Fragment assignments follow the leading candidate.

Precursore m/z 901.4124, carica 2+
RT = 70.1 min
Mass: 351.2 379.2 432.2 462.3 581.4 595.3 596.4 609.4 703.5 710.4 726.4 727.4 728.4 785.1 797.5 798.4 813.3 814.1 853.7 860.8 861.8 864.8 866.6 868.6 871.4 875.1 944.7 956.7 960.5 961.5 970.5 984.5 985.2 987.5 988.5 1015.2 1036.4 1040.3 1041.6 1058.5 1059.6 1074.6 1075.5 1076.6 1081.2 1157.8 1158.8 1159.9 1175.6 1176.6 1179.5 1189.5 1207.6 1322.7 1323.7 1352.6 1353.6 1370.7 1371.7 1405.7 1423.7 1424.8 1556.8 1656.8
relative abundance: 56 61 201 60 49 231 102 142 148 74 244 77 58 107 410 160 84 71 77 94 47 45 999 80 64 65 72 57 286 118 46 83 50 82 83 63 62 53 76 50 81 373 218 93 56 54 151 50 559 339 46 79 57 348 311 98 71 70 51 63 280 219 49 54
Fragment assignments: 432.2 y3; 595.3 y4; 726.4 y5; 797.5 y6; 960.5 y7; 1074.6 y8; 1175.6 y9; 1322.7 y10; 1423.7 y11; 379.2 b4; 728.4 b7; 1207.6 b11; 1370.7 b12; 1556.8 b13; 1405.7 y11-18; 703.5 y11-18^2+; 785.1 y12-18^2+; 462.3 b5-18; 609.4 b6-18; 710.4 b7-18; 987.5 b9-18; 988.5 b9-17; 1058.5 b10-18; 1059.6 b10-17; 1189.5 b11-18; 1352.6 b12-18; 351.2 a4; 1179.5 a11; 596.4 y4 isotope; 727.4 y5 isotope; 798.4 y6 isotope; 961.5 y7 isotope; 1075.5 y8 isotope; 1176.6 y9 isotope; 1323.7 y10 isotope; 1371.7 b12 isotope; 1424.8 y11 isotope
ID: ASGYTFTNYAMYWVK, confident, 99%
Modifications: none | Chemical formula: C86H116N18O23S | Theoretical neutral mass: 1800.8181 Da | Precursor mass error: -4.4 ppm | Share of listed intensity explained: 68% | Bond coverage: 10 of 14 | Residues the ladder does not order: A1-Y4, V14-K15

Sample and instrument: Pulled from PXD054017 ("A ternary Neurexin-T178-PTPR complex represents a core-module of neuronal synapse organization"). Species in the dataset: Mus musculus and Rattus norvegicus. Conditions of this sample: material: brain membrane fraction; treatment: affinity purification with anti-NLGN3; method: Orbitrap Elite, CID top10. Cleavage enzyme: trypsin. Fragmentation method: CID. The fragment scans are low resolution (about ±0.5 m/z).